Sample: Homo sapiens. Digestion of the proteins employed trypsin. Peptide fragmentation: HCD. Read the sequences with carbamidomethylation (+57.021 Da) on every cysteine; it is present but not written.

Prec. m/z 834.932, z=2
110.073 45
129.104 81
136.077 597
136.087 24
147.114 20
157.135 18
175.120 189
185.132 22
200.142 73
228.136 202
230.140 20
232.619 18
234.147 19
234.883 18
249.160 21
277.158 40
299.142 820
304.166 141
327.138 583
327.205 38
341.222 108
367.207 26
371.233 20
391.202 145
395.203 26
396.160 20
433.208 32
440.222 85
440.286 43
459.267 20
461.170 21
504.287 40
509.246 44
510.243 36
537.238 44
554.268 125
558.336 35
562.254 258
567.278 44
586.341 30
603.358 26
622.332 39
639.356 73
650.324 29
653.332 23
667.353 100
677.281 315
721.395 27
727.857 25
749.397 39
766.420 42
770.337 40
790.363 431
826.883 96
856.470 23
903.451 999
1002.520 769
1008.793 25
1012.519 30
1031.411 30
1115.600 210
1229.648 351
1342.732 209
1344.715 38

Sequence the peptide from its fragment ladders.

The precursor at m/z 834.932 with charge 2+ has a neutral mass of 1667.849 Da.

y ions, from the C-terminus, starting at water plus a proton (19.018):
y1 175.120: +156.102 = R
y2 304.166: +129.046 = E
y3 433.208: +129.042 = E
y4 562.254: +129.046 = E
y5 677.281: +115.027 = D
y6 790.363: +113.082 = L/I
y7 903.451: +113.088 = L/I
y8 1002.520: +99.069 = V
y9 1115.600: +113.080 = L/I
y10 1229.648: +114.048 = N
y11 1342.732: +113.084 = L/I
Mass difference, last y ion to MH+: 326.12 = tentatively Y + Y

Stepping through the b ions from the N-terminus, beginning from a proton (1.007):
b2 327.138: +326.131 = tentatively Y + Y
b3 440.222: +113.084 = L/I
b4 554.268: +114.046 = N
b5 667.353: +113.085 = L/I
b6 766.420: +99.067 = V

Combined: <gap 326.131>LNLVLLDEEER. These steps give only the mass of each gap. I and L are not distinguished.

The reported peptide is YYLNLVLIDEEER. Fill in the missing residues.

YY weighs 326.127, for the gap of 326.131.
Peptide mass: 1667.841 Da (calculated).

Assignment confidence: 0.99
Peak labels: 175.120 is y1; 304.166 is y2; 433.208 is y3; 562.254 is y4; 677.281 is y5; 790.363 is y6; 903.451 is y7; 1002.520 is y8; 1115.600 is y9; 1229.648 is y10; 1342.732 is y11; 327.138 is b2; 440.222 is b3; 554.268 is b4; 667.353 is b5; 766.420 is b6; 537.238 is b4-NH3; 650.324 is b5-NH3; 749.397 is b6-NH3; 299.142 is a2; 639.356 is a5; 200.142 is int LN-CO; 228.136 is int LN; 249.160 is int YL-CO; 277.158 is int YL; 327.205 is int NLV; 341.222 is int LNL; 391.202 is int YLN; 504.287 is int YLNL; 136.077 is imm(Y)